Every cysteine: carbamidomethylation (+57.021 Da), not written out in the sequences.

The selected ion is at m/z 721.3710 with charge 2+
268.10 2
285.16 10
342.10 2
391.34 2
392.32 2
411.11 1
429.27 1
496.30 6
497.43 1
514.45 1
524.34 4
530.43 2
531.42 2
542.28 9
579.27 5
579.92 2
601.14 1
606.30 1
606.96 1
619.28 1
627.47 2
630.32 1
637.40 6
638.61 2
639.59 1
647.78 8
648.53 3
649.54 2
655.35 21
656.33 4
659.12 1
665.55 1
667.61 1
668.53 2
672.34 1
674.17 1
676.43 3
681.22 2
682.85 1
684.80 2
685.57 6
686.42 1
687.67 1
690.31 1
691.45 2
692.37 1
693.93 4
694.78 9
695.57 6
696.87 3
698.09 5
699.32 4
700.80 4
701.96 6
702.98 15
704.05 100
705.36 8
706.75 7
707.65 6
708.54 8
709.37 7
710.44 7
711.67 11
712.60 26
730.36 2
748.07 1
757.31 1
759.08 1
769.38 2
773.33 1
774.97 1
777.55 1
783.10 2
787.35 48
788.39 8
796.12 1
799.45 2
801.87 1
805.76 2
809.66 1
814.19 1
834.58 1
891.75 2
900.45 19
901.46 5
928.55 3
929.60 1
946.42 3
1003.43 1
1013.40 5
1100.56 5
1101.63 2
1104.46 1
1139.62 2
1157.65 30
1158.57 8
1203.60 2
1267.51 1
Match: FHGSLIGPHGTYR, probability 0.99
Elemental formula: C66H96N20O17 | Intensity explained: 44% | Bond coverage: 7 of 12 | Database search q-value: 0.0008 | Measured neutral mass: 1440.727 Da
Ion assignments: y7 787.35, y11 1157.65, parent-H2O++ 712.60, b6 655.35, y8 900.45, b2 285.16, b5 542.28, y12++ 647.78, y7 13C 788.39, y11 13C 1158.57, y4 496.30, b6-H2O 637.40, y11++ 579.27, y10 1100.56, y8 13C 901.46, b6 13C 656.33, b5-H2O 524.34, b9-H2O 928.55, b9 946.42, b2-NH3 268.10, y11-H2O 1139.62, y6 730.36, y10 13C 1101.63, y4 13C 497.43, b9-H2O 13C 929.60

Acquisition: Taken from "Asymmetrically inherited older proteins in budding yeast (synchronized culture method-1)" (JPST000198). The biological source of the sample is Saccharomyces cerevisiae. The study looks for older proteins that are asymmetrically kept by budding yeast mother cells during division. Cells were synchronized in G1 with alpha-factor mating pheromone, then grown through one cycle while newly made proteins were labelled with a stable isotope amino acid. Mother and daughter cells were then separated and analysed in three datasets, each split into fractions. Experimental condition: material: daughter cells; treatment: alpha-factor synchronization; time: one cell cycle after G1 release; fraction: fraction 22. The protease used was trypsin. The experiment used LTQ Orbitrap as its mass spectrometer. Fragment m/z values are accurate only to about 0.5.